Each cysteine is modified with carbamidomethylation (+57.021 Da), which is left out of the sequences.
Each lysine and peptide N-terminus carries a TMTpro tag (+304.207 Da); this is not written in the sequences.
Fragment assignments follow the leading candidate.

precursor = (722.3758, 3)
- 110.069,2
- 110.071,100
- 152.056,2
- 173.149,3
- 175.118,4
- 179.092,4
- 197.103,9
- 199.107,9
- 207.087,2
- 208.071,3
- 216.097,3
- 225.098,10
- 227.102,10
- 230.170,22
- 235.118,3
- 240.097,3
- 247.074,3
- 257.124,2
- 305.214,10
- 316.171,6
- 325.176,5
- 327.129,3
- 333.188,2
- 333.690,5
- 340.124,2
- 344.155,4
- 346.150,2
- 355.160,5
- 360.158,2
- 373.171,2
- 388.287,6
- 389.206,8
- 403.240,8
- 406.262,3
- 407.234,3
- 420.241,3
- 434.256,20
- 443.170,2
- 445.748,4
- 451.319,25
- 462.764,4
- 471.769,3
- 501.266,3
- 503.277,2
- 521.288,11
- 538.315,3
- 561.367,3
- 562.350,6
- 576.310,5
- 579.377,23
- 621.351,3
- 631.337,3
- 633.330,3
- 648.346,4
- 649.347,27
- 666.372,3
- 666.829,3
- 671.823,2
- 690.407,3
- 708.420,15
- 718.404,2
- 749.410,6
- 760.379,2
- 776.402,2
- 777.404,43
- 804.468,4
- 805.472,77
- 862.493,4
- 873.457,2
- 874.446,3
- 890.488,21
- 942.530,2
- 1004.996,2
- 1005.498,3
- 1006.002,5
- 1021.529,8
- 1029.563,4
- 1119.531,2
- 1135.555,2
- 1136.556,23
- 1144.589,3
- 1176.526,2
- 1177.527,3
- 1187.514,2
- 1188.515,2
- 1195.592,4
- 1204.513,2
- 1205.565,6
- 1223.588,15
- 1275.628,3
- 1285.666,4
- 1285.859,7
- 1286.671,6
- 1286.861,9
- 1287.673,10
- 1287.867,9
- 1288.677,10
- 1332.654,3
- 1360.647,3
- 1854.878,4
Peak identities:
110.071 Imm-H
805.472 y4
777.404 b4
649.347 b3
451.319 y1
1136.556 b7
579.377 y2
890.488 b5
434.256 b1
1223.588 b8
708.420 y3
521.288 b2
305.214 tag ion
227.102 int. PE
225.098 int. SH
199.107 int. PE-CO
197.103 int. SH-CO
403.240 y4++
1021.529 b6
562.350 y2-NH3
749.410 a4
355.160 int. PEQ
1195.592 a8
862.493 a5
1029.563 y6
344.155 int. SQQ
462.764 y5-H2O++
406.262 a1
621.351 a3
690.407 y3-H2O
561.367 y2-H2O
216.097 int. SQ
1360.647 b9
1332.654 a9
247.074 int. MD
1275.628 y8
1144.589 y7
471.769 y5++
631.337 b3-H2O
235.118 int. HP
760.379 b4-NH3
1119.531 b7-NH3
671.823 b9-H2O++
873.457 b5-NH3
942.530 y5
503.277 b2-H2O
207.087 int. SH-H2O
360.158 int. LMD
340.124 int. DSH
257.124 int. QQ
Candidates, best first:
  ESQQLMDSHPEQK (secure)
Chemical formula: C79[13C]14H151N21[15N]4O31S
Explained intensity: 72%
Backbone bonds with an ion: 12 of 12
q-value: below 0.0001
Protein: Spectrin beta chain, erythrocytic (SPTB, P11277)
Residues: 1017-1029
Organism: Homo sapiens
Neutral mass: 2164.106 Da
Order taken from the database: none

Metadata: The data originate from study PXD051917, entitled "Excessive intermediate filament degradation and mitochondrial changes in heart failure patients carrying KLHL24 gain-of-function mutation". Source species: Homo sapiens. For digestion, trypsin was used. MS2 spectra: HCD, acquired on Orbitrap Exploris 480.